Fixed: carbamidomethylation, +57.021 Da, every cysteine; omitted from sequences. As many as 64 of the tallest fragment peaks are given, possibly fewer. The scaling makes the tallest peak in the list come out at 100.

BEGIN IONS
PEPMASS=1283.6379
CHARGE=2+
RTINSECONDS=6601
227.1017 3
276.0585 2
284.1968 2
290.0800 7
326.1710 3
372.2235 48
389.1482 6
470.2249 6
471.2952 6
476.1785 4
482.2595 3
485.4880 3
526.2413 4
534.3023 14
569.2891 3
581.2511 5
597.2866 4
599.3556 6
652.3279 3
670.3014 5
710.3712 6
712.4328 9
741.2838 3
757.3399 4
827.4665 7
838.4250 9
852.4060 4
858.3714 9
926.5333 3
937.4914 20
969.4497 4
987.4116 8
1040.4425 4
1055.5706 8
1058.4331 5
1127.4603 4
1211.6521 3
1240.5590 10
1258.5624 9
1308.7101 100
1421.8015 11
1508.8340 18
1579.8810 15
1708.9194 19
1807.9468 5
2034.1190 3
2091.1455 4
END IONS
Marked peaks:
* 372.2235 = y4
* 471.2952 = y5
* 599.3556 = y6
* 712.4328 = y7
* 827.4665 = y8
* 926.5333 = y9
* 1055.5706 = y10
* 1211.6521 = y12
* 1308.7101 = y13
* 1421.8015 = y14
* 1508.8340 = y15
* 1579.8810 = y16
* 1708.9194 = y17
* 1807.9468 = y18
* 290.0800 = b2
* 389.1482 = b3
* 476.1785 = b4
* 858.3714 = b8
* 987.4116 = b9
* 1058.4331 = b10
* 1258.5624 = b12
* 741.2838 = b7-H2O
* 1040.4425 = b10-H2O
* 1127.4603 = b11-H2O
* 1240.5590 = b12-H2O
* 227.1017 = PE internal
* 326.1710 = PEV internal
* 482.2595 = PGVEV internal
* 597.2866 = PGVEVD internal
Interpretation: CEVSGPEVEASLPGVEVDIQVPGAK [99%]
Error: -0.8 ppm
Share of listed intensity explained: 77%
Cleavages seen: 17 of 24
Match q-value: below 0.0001
Neutral mass: 2565.261 Da
Order not shown by the fragments: C1-E2, G5-E7, G14-V15, P22-K25

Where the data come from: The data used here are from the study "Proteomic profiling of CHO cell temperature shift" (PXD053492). Source species: Cricetulus griseus. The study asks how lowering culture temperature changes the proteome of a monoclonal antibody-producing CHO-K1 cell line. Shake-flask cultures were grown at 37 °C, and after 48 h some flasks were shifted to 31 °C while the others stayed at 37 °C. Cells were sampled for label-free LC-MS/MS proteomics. The sample: strain: CHO-K1 (monoclonal antibody producing); material: cells; medium: SFM-II; treatment: 37 °C (no shift). Digestion was done with trypsin. Instrument: Orbitrap Eclipse, HCD.